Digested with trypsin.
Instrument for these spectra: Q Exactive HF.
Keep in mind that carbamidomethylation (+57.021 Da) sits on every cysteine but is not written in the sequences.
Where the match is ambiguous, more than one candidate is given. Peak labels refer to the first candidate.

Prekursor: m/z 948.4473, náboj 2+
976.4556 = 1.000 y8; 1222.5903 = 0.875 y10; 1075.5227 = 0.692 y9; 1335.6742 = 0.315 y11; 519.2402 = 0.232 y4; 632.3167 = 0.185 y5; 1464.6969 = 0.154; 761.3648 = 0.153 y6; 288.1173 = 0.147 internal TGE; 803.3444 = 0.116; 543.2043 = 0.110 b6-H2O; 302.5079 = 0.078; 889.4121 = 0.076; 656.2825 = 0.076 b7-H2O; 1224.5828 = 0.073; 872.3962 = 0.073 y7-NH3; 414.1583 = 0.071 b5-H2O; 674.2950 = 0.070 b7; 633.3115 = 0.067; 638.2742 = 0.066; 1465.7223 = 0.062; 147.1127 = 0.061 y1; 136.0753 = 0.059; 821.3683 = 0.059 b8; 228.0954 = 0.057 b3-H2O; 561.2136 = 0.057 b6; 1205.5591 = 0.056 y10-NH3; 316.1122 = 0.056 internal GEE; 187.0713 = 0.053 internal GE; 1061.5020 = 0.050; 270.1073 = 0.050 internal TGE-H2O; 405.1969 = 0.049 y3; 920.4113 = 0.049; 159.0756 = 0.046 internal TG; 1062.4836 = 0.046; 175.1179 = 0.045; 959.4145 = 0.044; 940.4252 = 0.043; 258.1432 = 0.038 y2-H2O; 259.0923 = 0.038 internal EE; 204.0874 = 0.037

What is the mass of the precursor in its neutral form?
By the relation M = (m/z − 1.00728) × 2, M is 1894.880 Da.

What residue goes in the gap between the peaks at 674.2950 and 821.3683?
The gap is 147.0733, which matches phenylalanine (F), residue mass 147.0684.

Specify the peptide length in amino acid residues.
Residue count: 17.

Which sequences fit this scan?
GSTGEELFVSQELNEEK
Match confidence: 0.99
Close rivals: -

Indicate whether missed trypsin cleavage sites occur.
No missed sites.

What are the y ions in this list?
y1, y3, y4, y5, y6, y8, y9, y10 and y11.